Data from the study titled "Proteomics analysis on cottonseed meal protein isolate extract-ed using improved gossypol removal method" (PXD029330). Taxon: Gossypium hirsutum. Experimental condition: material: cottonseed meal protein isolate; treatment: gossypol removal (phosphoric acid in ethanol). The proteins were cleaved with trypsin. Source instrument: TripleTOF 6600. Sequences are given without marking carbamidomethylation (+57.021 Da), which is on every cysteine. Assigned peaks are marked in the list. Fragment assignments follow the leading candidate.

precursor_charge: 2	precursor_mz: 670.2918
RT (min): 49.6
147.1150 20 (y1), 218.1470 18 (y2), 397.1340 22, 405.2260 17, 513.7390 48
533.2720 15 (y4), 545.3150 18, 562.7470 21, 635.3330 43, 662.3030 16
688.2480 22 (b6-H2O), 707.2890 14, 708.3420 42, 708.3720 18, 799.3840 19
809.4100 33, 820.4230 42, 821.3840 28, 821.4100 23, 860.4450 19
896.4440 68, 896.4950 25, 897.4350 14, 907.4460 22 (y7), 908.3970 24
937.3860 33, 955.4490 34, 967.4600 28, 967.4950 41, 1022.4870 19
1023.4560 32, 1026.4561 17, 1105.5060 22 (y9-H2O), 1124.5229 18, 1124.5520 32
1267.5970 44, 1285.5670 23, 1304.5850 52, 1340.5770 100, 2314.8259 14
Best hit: ESTDSWTEWAK
Chance of being right: 90%
PTMs: none
Molecular formula: C59H82N14O22
Precursor mass error: -2.8 ppm
Explained intensity: 10%
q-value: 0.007
Source protein: LOW QUALITY PROTEIN: late embryogenesis abundant protein D-29-like (LOC107951546, A0ABM2ZUT6)
Location: 92-102
Residues whose order the peaks leave open: E1-D4, S5-T7, E8-W9